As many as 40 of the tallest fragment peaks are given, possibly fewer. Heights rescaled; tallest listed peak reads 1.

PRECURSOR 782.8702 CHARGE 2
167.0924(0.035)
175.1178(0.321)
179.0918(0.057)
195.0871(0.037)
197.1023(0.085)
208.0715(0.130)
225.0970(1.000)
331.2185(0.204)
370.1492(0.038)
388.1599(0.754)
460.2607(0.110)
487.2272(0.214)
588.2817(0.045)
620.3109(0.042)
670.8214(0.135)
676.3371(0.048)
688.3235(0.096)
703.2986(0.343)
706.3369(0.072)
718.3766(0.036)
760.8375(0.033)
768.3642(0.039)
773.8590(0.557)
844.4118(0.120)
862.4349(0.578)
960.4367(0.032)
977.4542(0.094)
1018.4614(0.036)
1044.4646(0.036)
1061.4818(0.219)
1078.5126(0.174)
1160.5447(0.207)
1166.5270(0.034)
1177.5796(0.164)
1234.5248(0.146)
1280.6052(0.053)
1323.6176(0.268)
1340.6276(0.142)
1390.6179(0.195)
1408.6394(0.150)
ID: SHYVTDSVSEERR (99%)
Mods: none; Elemental formula: C64H101N21O25; Mass error: -1.2 ppm; Intensity explained: 87%; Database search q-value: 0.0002; Order not shown by the fragments: S1-H2, S7-V8, S9-E10
Labelled peaks: y1 = 175.12; y2 = 331.22; y3 = 460.26; y5 = 676.34; y7 = 862.43; y8 = 977.45; y9 = 1078.51; y10 = 1177.58; y11 = 1340.63; y11++ = 670.82; b2 = 225.10; b3 = 388.16; b4 = 487.23; b5 = 588.28; b6 = 703.30; b11 = 1234.52; b12 = 1390.62; y7-H2O = 844.41; y8-NH3 = 960.44; y9-NH3 = 1061.48; y10-NH3 = 1160.54; y11-NH3 = 1323.62; b3-H2O = 370.15; a2 = 197.10; p-H2O++ = 773.86

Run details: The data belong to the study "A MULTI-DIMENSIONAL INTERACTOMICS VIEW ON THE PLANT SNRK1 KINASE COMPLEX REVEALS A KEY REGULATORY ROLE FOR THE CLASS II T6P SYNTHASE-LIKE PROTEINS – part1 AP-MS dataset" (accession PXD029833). The sample comes from Arabidopsis thaliana. Digest: trypsin.